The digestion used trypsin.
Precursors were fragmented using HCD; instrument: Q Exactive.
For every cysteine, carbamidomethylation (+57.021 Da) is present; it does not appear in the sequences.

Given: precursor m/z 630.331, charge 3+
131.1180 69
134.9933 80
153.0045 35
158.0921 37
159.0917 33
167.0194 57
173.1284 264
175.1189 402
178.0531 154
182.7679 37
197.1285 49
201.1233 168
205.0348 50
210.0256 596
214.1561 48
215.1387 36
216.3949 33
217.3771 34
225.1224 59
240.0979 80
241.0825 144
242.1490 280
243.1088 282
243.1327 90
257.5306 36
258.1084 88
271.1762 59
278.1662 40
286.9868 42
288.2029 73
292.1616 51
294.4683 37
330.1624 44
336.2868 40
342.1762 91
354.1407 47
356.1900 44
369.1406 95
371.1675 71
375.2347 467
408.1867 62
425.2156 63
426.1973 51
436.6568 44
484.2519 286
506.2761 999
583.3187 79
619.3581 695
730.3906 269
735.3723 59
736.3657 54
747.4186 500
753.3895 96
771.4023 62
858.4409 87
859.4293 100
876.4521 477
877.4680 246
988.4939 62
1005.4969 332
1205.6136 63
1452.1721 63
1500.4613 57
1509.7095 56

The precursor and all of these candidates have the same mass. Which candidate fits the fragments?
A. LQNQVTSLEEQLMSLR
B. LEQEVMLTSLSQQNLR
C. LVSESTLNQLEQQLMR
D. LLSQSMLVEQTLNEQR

A; LQNQVTSLEEQLMSLR. Matched b and y ions: 14 for A, 3 for B, 2 for C and 1 for D.

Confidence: near certain
Assignments: 158.0921 (y1-NH3), 173.1284 (int(VT-CO)), 175.1189 (y1), 201.1233 (int(VT)), 214.1561 (a2), 215.1387 (int(LE-CO)), 225.1224 (b2-NH3), 240.0979 (int(EQ-H2O)), 242.1490 (b2), 243.1088 (int(QN)), 243.1327 (int(LE)), 258.1084 (int(EQ)), 271.1762 (y2-NH3), 288.2029 (y2), 342.1762 (int(NQV)), 356.1900 (b3), 371.1675 (int(QNQ)), 375.2347 (y3), 484.2519 (b4), 506.2761 (y4), 583.3187 (b5), 619.3581 (y5), 730.3906 (y6-NH3), 747.4186 (y6), 753.3895 (b7-H2O), 771.4023 (b7), 858.4409 (y7-H2O), 859.4293 (y7-NH3), 876.4521 (y7), 1005.4969 (y8), 1205.6136 (y10)